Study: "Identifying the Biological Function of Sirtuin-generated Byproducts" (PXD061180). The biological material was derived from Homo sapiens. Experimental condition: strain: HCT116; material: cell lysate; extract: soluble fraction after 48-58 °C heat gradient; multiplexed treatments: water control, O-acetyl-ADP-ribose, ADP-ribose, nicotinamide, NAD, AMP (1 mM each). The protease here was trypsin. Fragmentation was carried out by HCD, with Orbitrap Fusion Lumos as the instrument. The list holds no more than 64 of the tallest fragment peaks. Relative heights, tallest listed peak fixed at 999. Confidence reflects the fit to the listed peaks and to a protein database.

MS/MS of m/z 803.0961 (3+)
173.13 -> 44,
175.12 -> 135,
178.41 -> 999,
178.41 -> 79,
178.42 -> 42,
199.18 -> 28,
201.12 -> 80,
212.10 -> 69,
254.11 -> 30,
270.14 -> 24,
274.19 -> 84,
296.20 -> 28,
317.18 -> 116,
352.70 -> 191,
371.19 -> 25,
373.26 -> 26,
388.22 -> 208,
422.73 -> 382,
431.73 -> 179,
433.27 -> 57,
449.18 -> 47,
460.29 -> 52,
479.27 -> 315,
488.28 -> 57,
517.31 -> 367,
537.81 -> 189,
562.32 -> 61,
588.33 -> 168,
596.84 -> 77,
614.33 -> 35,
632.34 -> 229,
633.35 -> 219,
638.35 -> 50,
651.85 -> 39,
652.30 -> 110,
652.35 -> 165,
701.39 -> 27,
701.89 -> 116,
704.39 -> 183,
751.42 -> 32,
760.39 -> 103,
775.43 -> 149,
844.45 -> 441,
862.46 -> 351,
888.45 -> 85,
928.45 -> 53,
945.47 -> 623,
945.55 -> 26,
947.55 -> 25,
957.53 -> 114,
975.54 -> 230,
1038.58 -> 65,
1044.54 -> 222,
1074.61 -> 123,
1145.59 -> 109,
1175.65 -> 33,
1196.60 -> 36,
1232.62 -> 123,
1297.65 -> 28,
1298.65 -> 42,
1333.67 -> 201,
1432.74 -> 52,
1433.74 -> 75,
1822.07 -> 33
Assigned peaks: 173.13 [internal SL-CO], 175.12 [y1], 201.12 [internal SL], 274.19 [y2], 373.26 [y3], 433.27 [b1], 460.29 [y4], 517.31 [y5], 562.32 [b2], 614.33 [y6-H2O], 632.34 [y6], 633.35 [b3], 704.39 [b4], 760.39 [y7], 775.43 [b5], 844.45 [b6-H2O], 862.46 [b6], 888.45 [y8], 928.45 [y9-NH3], 945.47 [y9], 947.55 [a7], 957.53 [b7-H2O], 975.54 [b7], 1044.54 [y10], 1074.61 [b8], 1145.59 [y11], 1175.65 [b9], 1232.62 [y12], 1333.67 [y13], 1432.74 [y14], 1433.74 [y14 iso1]
First choice: [TMTpro]-QEAAASLVTSTVGQQN[Deamidated]GSVVR 99%
Precursor mass error: -0.4 ppm
Share of listed intensity explained: 54%
Cleavages seen: 20 of 20
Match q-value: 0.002
Species: Homo sapiens
Residues the ladder does not order: none